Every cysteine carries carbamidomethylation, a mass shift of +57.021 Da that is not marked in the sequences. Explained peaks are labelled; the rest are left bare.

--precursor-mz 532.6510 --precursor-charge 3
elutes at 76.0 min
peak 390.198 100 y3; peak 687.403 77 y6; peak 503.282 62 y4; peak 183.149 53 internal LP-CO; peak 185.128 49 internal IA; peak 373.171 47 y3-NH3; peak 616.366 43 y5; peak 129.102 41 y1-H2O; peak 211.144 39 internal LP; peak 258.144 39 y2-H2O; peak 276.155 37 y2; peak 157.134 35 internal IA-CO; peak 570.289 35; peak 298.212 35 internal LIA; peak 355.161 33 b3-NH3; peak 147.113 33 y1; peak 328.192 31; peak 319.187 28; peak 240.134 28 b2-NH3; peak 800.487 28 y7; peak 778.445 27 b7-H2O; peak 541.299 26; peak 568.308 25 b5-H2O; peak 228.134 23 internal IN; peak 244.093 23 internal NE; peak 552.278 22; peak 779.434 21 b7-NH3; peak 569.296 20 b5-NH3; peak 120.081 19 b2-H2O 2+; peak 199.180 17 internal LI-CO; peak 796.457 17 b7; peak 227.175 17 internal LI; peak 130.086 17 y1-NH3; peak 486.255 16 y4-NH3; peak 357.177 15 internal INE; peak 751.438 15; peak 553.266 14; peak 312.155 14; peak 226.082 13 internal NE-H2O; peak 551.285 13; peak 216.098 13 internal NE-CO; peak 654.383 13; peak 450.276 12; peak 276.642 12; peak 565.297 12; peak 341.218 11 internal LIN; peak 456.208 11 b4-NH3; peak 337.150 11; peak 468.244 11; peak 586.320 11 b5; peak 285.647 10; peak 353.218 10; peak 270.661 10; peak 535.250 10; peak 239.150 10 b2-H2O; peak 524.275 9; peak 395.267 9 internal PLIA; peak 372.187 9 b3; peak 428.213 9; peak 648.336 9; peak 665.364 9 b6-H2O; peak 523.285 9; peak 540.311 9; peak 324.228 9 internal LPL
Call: QKDTLPLIALINEK
Estimated probability: 99%
PTMs: none; Chemical formula: C72H126N18O22; Calculated mass: 1594.9294 Da; Backbone bonds with an ion: 9 of 13; Protein: M18 family aminopeptidase (TDE_0829, Q73PH0); Taxon: Treponema denticola; Neutral mass: 1594.931 Da

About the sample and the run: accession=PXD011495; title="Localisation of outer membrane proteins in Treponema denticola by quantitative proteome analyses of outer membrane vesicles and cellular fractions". Source organism: Treponema denticola ATCC 35405. Experimental condition: strain: ATCC 35405. Enzyme used for proteolysis: trypsin. Instrument for these spectra: Q Exactive.